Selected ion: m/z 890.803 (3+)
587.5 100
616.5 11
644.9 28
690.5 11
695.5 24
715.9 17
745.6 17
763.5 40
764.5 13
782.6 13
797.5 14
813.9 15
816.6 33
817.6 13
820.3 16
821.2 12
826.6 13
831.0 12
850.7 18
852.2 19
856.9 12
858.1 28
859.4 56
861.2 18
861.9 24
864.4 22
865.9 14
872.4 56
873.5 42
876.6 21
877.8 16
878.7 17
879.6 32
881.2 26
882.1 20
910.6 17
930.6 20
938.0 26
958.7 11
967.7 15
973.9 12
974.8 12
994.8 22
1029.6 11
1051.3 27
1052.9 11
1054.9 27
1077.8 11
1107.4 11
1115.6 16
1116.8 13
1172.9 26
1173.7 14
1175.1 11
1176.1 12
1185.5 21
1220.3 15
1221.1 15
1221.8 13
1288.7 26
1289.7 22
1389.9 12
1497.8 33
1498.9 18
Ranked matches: {"VNLDKLNIELETN[Deamidated]GSVNAEEAIKR": "98%"}
Modified residues: deamidation on N13 | Molecular formula: C113H192N32O42 | Share of listed intensity explained: 38% | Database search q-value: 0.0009 | Stretches of unproven order: N2-L3, D4-K5, E9-E11, G14-S15, N17-A18, E20-R24
Annotated peaks: 587.5 -> y11(2+); 616.5 -> y5; 644.9 -> y12(2+); 695.5 -> y13(2+); 745.6 -> y6; 797.5 -> b7; 816.6 -> y7 or y15(2+); 858.1 -> y23(3+); 881.2 -> y16(2+); 910.6 -> b8; 930.6 -> y8; 994.8 -> y18(2+); 1029.6 -> y9; 1051.3 -> y19(2+); 1172.9 -> y21(2+); 1288.7 -> y12; 1289.7 -> y12 isotope; 1389.9 -> y13; 1497.8 -> b13; 1498.9 -> b13 isotope

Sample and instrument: Species in the dataset: Bathymodiolus thermophilus and Bathymodiolus azoricus. Protease: trypsin. Expect fragment mass errors of up to 0.5 m/z.